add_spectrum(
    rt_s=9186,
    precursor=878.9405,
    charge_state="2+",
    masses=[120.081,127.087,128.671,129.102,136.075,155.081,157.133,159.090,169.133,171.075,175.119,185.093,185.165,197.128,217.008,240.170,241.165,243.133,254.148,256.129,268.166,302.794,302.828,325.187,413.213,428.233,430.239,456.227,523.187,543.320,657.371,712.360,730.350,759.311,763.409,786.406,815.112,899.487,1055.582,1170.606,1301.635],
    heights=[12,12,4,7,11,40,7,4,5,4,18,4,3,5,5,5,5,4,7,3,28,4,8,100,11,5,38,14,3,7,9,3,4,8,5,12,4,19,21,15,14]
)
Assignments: {"175.12": "y(1)", "430.24": "y(4)", "543.32": "y(5)", "657.37": "y(6)", "786.41": "y(7)", "899.49": "y(8)", "1055.58": "y(10)", "1170.61": "y(11)", "1301.64": "y(12)", "155.08": "b(2)", "268.17": "b(3)", "325.19": "b(4)", "456.23": "b(5)", "759.31": "b(8)", "413.21": "y(4)-NH3", "127.09": "a(2)", "240.17": "a(3)", "428.23": "a(5)", "185.09": "internal-PS", "243.13": "internal-LE", "256.13": "internal-PSA"}
Candidates:
1. [Delta:H(2)C(2)]-AGLGMMDGVLENIPSAR 0.90
PTMs: an acetaldehyde adduct on the N-terminus
Cleavages seen: 13 of 16
Protein match: Uracil phosphoribosyltransferase (upp, B4EY88)
Measured neutral mass: 1755.866 Da
Order not shown by the fragments: A1-G2, P14-A16

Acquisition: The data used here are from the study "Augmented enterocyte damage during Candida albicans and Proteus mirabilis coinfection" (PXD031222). Species in the dataset: Candida albicans and Proteus mirabilis HI4320. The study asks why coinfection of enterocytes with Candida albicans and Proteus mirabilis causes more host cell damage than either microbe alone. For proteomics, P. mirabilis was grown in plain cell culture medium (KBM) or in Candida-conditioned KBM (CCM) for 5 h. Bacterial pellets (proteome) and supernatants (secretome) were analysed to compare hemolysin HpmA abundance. Conditions of this sample: strain: HI4320; medium: KBM cell culture medium; treatment: none (unconditioned medium); time: 5 h. Protease used: trypsin. Spectra from Q Exactive HF.